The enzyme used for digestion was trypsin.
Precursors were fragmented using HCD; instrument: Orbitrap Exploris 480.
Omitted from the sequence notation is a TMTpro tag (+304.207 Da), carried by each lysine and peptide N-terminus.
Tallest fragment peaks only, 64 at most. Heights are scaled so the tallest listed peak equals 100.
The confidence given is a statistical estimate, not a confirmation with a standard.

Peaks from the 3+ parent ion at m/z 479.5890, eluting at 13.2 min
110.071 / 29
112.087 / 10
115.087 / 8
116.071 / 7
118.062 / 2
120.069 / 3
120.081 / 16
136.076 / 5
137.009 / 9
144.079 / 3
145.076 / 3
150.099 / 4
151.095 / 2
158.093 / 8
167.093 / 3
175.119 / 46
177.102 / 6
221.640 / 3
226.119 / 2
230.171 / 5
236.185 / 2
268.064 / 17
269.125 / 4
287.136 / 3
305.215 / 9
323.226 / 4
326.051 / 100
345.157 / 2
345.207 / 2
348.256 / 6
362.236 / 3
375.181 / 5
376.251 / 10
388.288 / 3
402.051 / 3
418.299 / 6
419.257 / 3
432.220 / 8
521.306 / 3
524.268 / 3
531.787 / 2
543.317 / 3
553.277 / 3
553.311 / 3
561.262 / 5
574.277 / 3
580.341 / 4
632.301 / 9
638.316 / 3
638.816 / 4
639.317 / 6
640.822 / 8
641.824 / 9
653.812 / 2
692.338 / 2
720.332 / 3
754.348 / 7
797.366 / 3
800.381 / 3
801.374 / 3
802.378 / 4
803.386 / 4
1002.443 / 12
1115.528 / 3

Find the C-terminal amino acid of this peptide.
The residue is arginine (R).

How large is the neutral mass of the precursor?
1435.745 Da = 3 × (m/z − 1.00728).

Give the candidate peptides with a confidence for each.
ICQRAEGAER [very strong, 99%]

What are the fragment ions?
112.087 [imm(R-NH3)]; 158.093 [y(1)-NH3]; 175.119 [y(1)]; 287.136 [y(2)-NH3]; 305.215 [tag ion]; 418.299 [b(1)]; 432.220 [y(4)]; 521.306 [b(2)]; 531.787 [b(7)^2+]; 561.262 [y(5)]; 632.301 [y(6)]; 1002.443 [y(9)-NH3]

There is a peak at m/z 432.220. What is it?
The ion at m/z 432.220 is y(4), corresponding to the last 4 residues (GAER), charge 1+.

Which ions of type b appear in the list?
b1, b2 and b7.

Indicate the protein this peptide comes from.
Endonuclease domain-containing 1 protein (ENDOD1, O94919), residues 55 to 64.

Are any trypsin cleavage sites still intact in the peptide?
Count: 1. Location: after R4.